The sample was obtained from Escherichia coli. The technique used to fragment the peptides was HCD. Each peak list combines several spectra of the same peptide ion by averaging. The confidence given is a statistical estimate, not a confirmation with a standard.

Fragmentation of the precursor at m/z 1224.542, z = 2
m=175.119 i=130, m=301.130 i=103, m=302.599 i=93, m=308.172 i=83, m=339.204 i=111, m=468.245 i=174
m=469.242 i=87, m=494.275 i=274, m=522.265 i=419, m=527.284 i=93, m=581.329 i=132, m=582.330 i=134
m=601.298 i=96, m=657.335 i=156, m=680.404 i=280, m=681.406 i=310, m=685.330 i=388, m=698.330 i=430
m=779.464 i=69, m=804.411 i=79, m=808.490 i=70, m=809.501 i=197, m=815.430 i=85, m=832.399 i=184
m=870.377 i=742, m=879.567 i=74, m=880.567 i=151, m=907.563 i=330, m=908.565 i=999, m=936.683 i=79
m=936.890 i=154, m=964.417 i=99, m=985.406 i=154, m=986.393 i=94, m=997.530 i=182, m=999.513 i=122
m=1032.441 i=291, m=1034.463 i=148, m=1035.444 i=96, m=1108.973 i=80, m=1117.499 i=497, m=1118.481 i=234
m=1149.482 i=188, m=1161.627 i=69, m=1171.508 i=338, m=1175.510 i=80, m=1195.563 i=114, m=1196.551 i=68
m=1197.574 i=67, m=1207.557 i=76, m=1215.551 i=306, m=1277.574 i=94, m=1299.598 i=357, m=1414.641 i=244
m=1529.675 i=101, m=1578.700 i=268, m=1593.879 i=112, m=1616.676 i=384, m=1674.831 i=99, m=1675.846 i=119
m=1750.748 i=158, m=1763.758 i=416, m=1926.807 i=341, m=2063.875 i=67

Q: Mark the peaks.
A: 175.119 (y1 +R); 698.330 (y5); 870.377 (y7 +GD); 985.406 (y8 +D); 1171.508 (y10 +SV); 1299.598 (y11 +K); 1414.641 (y12 +D); 1529.675 (y13 +D); 1616.676 (y14 +S); 1763.758 (y15 +F); 1926.807 (y16 +Y); 2063.875 (y17 +H); 1032.441 (y17++); 1117.499 (y19++ +GL); 522.265 (b5); 685.330 (b6 +Y); 832.399 (b7 +F); 1034.463 (b9 +SD); 1149.482 (b10 +D); 1277.574 (b11 +K); 1578.700 (b14 +SVD); 1750.748 (b16 +GD); 1108.973 (y19-NH3++); 494.275 (a5); 657.335 (a6); 804.411 (a7); 1215.551 (parent-H2O++); 301.130 (int. HY); 308.172 (int. GLH); 986.393 (y8 isotope)

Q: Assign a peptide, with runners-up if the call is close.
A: VDGLHYFSDDKSVDGDQTYMR
Estimated confidence: very high

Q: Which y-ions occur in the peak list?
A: y1, y5, y7, y8, y10, y11, y12, y13, y14, y15, y16, y17 and y19.

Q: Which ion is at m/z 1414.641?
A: Peak m/z 1414.641 -> y12: the last 12 residues (DKSVDGDQTYMR), charge 1+.